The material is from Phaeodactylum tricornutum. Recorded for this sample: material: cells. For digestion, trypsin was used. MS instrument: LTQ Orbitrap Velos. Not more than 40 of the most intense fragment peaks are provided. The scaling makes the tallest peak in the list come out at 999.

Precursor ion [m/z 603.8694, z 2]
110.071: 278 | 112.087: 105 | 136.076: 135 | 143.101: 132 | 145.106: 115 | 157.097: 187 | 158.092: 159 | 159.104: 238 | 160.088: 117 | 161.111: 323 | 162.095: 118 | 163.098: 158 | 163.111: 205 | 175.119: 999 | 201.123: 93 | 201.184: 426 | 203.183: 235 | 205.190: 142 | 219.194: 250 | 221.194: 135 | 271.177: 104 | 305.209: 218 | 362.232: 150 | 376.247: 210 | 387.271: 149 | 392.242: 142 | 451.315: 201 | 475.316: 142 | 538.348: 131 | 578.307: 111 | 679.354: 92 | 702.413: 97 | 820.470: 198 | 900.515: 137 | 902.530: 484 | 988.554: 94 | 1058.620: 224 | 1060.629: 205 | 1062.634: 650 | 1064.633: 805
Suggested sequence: (+304.21)-ALTTEVIR
Reliability: strong
Theoretical neutral mass: 1205.7286 Da
Precursor mass error: -3.6 ppm
Share of listed intensity explained: 21%
Bond coverage: 3 of 7
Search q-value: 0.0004
Source protein: Large ribosomal subunit protein bL17c (PTTT1_LOCUS1929, A0A8J9SMA6)
Organism: Phaeodactylum tricornutum
Precursor neutral mass: 1205.724 Da
Residues whose order the peaks leave open: L2-E5, V6-I7
Peak identities:
110.071: 278 ? | 112.087: 105 immonium R-NH3 | 136.076: 135 ? | 143.101: 132 ? | 145.106: 115 ? | 157.097: 187 ? | 158.092: 159 y1-NH3 | 159.104: 238 ? | 160.088: 117 ? | 161.111: 323 ? | 162.095: 118 ? | 163.098: 158 ? | 163.111: 205 ? | 175.119: 999 y1 | 201.123: 93 ? | 201.184: 426 ? | 203.183: 235 ? | 205.190: 142 ? | 219.194: 250 ? | 221.194: 135 ? | 271.177: 104 y2-NH3 | 305.209: 218 ? | 362.232: 150 ? | 376.247: 210 b1 | 387.271: 149 y3 | 392.242: 142 ? | 451.315: 201 ? | 475.316: 142 ? | 538.348: 131 ? | 578.307: 111 ? | 679.354: 92 ? | 702.413: 97 ? | 820.470: 198 b5 | 900.515: 137 ? | 902.530: 484 ? | 988.554: 94 ? | 1058.620: 224 ? | 1060.629: 205 ? | 1062.634: 650 ? | 1064.633: 805 ?